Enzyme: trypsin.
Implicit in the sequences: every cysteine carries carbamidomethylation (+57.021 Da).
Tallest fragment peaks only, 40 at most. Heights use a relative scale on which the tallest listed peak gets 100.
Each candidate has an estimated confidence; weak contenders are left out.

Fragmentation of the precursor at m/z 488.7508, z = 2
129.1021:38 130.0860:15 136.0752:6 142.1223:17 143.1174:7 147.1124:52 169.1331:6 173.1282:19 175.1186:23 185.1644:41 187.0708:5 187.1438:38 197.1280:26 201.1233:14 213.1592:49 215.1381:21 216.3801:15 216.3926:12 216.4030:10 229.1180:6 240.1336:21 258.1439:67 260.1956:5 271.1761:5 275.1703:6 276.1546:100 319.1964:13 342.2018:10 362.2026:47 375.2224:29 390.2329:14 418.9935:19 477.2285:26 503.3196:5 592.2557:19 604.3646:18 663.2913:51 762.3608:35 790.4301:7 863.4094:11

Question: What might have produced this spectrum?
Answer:
1. LTVADN[Deamidated]SGAK (confidence 0.99)

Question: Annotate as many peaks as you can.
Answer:
147.1124: y1
275.1703: y3
362.2026: y4
477.2285: y5
592.2557: y6
663.2913: y7
762.3608: y8
863.4094: y9
215.1381: b2
129.1021: y1-H2O
130.0860: y1-NH3
201.1233: y2-NH3
258.1439: y3-NH3
197.1280: b2-H2O
187.1438: a2
187.0708: int. AD

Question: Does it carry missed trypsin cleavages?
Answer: Missed sites: 0.

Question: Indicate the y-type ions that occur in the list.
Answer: y1, y3, y4, y5, y6, y7, y8 and y9.

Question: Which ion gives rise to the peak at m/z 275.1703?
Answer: m/z 275.1703 is labelled y3, which refers to the last 3 residues (GAK), charge 1+.

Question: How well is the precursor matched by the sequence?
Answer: Since the calculated m/z is 488.7509, the error works out to -0.2 ppm.